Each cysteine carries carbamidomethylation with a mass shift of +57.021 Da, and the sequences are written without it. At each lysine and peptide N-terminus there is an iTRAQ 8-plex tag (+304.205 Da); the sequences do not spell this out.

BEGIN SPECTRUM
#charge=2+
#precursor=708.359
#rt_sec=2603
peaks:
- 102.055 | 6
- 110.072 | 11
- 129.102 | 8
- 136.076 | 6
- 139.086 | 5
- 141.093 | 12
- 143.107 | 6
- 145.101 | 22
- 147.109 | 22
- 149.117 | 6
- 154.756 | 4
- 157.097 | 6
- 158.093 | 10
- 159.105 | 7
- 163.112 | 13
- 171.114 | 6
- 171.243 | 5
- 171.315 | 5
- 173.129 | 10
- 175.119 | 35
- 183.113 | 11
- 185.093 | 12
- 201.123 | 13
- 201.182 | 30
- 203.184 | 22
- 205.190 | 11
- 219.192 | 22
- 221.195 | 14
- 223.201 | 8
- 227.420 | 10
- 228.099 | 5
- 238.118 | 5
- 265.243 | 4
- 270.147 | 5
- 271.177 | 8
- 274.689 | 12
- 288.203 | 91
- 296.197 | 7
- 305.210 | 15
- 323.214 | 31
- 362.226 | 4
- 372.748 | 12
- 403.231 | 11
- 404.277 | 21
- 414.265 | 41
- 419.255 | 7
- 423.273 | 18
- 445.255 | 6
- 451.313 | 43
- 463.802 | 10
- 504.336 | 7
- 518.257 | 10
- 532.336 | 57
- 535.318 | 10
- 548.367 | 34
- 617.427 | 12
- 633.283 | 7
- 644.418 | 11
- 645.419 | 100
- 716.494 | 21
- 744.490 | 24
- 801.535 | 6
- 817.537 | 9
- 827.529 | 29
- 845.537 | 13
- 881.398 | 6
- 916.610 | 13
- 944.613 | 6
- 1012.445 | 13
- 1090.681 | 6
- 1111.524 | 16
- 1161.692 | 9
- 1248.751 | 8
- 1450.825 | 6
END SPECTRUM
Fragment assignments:
175.12  y1 +R
288.20  y2 +I
403.23  y3 +D
518.26  y4 +D
633.28  y5 +D
881.40  y7 +TF
1012.45  y8 +M
404.28  b1 +V
535.32  b2 +M
158.09  y1-NH3
271.18  y2-NH3
305.21  cleaved tag
Sequences that fit:
#1 VMTFDDDIR [very strong, 99%]
Chemical formula: C54[13C]7H98N15[15N]O20S
Monoisotopic mass: 1414.7069 Da
Bonds covered: 7 of 8
Observed mass: 1414.703 Da

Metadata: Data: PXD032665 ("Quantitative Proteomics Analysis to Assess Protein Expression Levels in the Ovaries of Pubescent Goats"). Biological source: Capra hircus. Recorded for this sample: strain: Anhui white goat; material: ovary; itraq mix: prepubertal and pubertal ovaries. The proteins underwent trypsin digestion. Measurements were performed with Q Exactive HF as the instrument.